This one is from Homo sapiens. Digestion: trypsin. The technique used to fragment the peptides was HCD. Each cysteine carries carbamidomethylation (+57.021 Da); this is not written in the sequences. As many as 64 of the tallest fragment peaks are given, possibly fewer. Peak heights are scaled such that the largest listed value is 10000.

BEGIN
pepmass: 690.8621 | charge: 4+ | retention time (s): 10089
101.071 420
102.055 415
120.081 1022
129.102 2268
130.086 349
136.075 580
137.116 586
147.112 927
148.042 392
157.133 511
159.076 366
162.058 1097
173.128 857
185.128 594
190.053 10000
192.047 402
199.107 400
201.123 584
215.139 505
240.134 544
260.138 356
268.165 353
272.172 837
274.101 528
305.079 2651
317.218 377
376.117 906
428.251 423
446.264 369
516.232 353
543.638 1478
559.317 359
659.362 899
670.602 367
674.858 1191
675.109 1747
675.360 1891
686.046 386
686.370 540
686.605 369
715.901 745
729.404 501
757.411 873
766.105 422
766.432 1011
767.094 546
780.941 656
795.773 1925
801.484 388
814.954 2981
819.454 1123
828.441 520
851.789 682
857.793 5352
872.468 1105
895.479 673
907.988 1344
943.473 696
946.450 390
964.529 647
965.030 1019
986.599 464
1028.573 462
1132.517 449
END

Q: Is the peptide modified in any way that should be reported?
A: Yes, this peptide carries acetylation on the N-terminus and oxidation on M1.

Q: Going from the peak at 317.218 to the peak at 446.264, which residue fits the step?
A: The gap equals 129.046 and corresponds to glutamate (E), which has a residue mass of 129.043.

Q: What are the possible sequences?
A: [Acetyl]-M[Oxidation]DASLEKIADPTLAEMGKNLKEAVK
P(correct): 99%
Alternative assignments: none

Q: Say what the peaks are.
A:
102.055  E immonium
129.102  y1-H2O
130.086  y1-NH3
147.112  y1
157.133  int(IA-CO)
159.076  int(AS)
162.058  a1
173.128  int(SL-CO)
185.128  int(IA)
190.053  b1
199.107  int(PT)
201.123  int(SL)
215.139  int(TL)
274.101  int(DAS)
305.079  b2
317.218  y3
376.117  b3
428.251  y4-H2O
446.264  y4
543.638  y15³⁺
559.317  y10²⁺
659.362  y12²⁺
674.858  p-CH4SO⁴⁺
675.109  p-CH4SO⁴⁺ iso1
675.360  p-CH4SO⁴⁺ iso2
686.046  y19³⁺
686.605  p-NH3⁴⁺
715.901  y13²⁺
766.432  y14²⁺
795.773  y22³⁺
801.484  y7
814.954  y15²⁺
819.454  y23³⁺
857.793  y24³⁺
872.468  y16²⁺
907.988  y17²⁺
946.450  b8
964.529  y18²⁺
965.030  y18²⁺ iso1
986.599  y9
1028.573  y19²⁺
1132.517  b10

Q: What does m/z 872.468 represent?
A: The ion observed at m/z 872.468 is y16²⁺. It represents the last 16 residues (DPTLAEMGKNLKEAVK), charge 2+.

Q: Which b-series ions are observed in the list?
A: b1, b2, b3, b8 and b10.

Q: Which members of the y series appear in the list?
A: y1, y3, y4, y7, y9, y10, y12, y13, y14, y15, y16, y17, y18, y19, y22, y23 and y24.